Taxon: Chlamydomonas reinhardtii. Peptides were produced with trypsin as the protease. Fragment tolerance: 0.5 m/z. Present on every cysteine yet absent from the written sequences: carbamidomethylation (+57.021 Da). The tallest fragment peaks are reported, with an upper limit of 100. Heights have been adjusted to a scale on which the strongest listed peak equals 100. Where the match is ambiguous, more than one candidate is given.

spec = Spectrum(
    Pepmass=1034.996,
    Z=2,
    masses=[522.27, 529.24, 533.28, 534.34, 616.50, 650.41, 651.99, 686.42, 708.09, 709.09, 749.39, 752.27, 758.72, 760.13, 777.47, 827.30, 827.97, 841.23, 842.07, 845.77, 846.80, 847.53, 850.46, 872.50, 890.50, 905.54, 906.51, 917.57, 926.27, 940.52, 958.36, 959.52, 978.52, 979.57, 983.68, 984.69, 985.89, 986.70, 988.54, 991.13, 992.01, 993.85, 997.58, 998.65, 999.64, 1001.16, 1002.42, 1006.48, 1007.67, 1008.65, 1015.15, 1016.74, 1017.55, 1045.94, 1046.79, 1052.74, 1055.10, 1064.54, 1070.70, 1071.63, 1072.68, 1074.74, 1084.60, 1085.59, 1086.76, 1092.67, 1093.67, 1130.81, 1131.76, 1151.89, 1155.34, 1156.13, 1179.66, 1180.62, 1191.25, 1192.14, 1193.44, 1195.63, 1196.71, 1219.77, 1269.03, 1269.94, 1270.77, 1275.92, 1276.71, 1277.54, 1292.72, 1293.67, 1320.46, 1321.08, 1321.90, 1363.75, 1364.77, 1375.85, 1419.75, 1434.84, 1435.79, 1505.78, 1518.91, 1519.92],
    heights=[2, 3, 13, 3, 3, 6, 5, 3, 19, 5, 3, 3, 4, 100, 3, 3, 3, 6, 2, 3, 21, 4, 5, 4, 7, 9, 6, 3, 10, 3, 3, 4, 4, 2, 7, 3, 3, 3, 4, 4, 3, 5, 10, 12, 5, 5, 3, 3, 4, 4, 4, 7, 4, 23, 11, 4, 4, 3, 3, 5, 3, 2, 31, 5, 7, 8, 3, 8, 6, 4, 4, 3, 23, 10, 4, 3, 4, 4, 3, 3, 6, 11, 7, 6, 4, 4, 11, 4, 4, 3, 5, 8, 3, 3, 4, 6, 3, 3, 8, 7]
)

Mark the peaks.
y4 (522.27) | y5 +Q (650.41) | y7 +TV (850.46) | y8 +Q (978.52) | y9 +N (1092.67) | y10 +S (1179.66) | y11 +I (1292.72) | y12 +A (1363.75) | y13 +A (1434.84) | y14 +A (1505.78) | y17^2+ +PFT (926.27) | b8 (777.47) | b9 +I (890.50) | b12 +SNQ (1219.77) | b14 +TV (1419.75) | b9-18 (872.50) | b10-18 (959.52) | y8 iso1 (979.57) | y9 iso1 (1093.67) | y10 iso1 (1180.62) | y11 iso1 (1293.67) | y12 iso1 (1364.77) | y13 iso1 (1435.79)

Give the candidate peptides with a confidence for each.
MSPFTAAAISNQTVQESMR
Probability correct: 0.99
Runners-up: none in contention